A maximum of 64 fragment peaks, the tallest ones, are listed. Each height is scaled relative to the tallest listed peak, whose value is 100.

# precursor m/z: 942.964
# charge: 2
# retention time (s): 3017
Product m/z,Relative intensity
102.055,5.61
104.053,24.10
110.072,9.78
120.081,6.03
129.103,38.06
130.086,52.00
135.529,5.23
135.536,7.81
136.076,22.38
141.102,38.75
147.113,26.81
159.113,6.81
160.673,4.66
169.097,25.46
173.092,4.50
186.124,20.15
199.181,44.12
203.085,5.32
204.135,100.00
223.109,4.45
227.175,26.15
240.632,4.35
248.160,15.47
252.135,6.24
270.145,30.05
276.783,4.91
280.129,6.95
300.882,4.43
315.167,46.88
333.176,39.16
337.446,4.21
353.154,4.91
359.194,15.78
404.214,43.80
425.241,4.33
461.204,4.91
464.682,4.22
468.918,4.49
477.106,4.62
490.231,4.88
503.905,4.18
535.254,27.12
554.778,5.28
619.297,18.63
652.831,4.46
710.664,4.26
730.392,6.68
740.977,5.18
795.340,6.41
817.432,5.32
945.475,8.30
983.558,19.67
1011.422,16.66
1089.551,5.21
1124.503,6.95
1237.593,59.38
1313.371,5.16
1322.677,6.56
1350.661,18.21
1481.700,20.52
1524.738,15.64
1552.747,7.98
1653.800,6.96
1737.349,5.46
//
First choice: ILSEMRSQYEIMAE(+57.02)K (70%)
Assignments: [(147.113, "y1"), (333.176, "y2"), (404.214, "y3"), (535.254, "y4"), (227.175, "b2"), (730.392, "b6"), (817.432, "b7"), (945.475, "b8"), (554.778, "b9++"), (1237.593, "b10"), (619.297, "b10++"), (1350.661, "b11"), (1481.700, "b12"), (1552.747, "b13"), (129.103, "y1-H2O"), (130.086, "y1-NH3"), (315.167, "y2-H2O"), (425.241, "b4-H2O"), (199.181, "a2"), (1322.677, "a11"), (203.085, "int(MA)"), (461.204, "int(LSEM)"), (102.055, "immonium E"), (104.053, "immonium M"), (136.076, "immonium Y")]

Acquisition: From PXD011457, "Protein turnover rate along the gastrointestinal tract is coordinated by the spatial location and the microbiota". The material is from Mus musculus. Sample details: fraction: SAX fraction pH 3. The peptides result from digestion with trypsin. The spectra were recorded with HCD fragmentation.